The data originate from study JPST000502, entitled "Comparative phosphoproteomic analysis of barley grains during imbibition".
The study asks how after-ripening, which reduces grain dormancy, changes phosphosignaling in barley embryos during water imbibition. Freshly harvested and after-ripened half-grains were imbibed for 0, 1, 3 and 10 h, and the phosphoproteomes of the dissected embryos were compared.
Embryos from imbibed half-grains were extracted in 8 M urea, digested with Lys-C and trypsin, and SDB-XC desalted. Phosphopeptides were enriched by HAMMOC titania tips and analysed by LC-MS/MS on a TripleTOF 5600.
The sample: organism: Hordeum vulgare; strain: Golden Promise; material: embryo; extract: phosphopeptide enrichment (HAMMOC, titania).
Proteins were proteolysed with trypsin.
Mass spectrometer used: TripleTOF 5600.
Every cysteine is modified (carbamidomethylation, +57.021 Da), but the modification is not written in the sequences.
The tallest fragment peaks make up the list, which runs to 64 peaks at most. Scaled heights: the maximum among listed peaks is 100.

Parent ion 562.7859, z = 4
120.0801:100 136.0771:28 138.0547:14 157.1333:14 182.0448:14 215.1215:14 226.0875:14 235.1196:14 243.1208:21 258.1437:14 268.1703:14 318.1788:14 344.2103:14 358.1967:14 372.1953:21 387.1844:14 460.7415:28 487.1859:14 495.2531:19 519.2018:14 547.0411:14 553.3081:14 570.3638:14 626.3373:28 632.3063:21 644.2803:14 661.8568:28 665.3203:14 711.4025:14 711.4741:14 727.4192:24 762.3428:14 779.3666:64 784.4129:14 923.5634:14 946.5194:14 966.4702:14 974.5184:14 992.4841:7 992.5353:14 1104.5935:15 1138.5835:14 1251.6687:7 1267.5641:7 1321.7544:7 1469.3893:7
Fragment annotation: 120.0801 imm(F), 779.3666 y(6)+, 626.3373 b(10)++, 136.0771 imm(Y), 661.8568 b(11)++, 1104.5935 b(9)+, 258.1437 y(2)-NH3+, 762.3428 y(6)-NH3+, 1251.6687 b(10)+
Putative peptide: KREALETYIFAM(ox)FNENQK (fairly high)
Modifications: oxidation on M12; Calculated monoisotopic mass: 2247.0994 Da; Mass error: +6.7 ppm; Bond coverage: 4 of 17; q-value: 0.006; Stretches of unproven order: K1-I9, F13-K18